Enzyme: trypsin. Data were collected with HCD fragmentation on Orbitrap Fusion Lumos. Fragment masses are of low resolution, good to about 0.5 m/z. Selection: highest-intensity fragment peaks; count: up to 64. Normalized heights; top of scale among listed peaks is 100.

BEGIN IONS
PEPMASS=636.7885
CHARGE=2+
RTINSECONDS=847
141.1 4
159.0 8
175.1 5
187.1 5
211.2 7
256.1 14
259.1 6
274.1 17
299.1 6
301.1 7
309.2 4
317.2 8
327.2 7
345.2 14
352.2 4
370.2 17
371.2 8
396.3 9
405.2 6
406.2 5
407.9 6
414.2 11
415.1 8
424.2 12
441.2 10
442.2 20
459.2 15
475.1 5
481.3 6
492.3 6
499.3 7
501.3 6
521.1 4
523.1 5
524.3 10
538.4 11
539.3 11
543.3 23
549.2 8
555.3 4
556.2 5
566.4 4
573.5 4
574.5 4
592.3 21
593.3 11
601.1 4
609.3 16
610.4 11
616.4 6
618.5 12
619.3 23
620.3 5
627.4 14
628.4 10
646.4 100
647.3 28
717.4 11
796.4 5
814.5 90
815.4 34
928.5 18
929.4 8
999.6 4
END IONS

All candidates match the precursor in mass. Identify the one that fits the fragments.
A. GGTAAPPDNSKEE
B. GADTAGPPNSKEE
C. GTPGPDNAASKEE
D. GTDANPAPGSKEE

GTDANPAPGSKEE (D).

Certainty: 99%
Matched peaks:
- b2-H2O, 141.1
- b2, 159.0
- b3-H2O, 256.1
- y2-H2O, 259.1
- b3, 274.1
- a4, 317.2
- b4-H2O, 327.2
- b4, 345.2
- y3, 405.2
- y8(2+), 407.9
- b5-H2O, 441.2
- b5-NH3, 442.2
- b5, 459.2
- y4, 492.3
- b6-H2O, 538.4
- y5, 549.2
- b6, 556.2
- b7-H2O, 609.3
- b7, 627.4
- y6, 646.4
- y6 iso1, 647.3
- y7, 717.4
- y8-H2O, 796.4
- y8, 814.5
- y8 iso1, 815.4
- y9, 928.5
- y9 iso1, 929.4
- y10, 999.6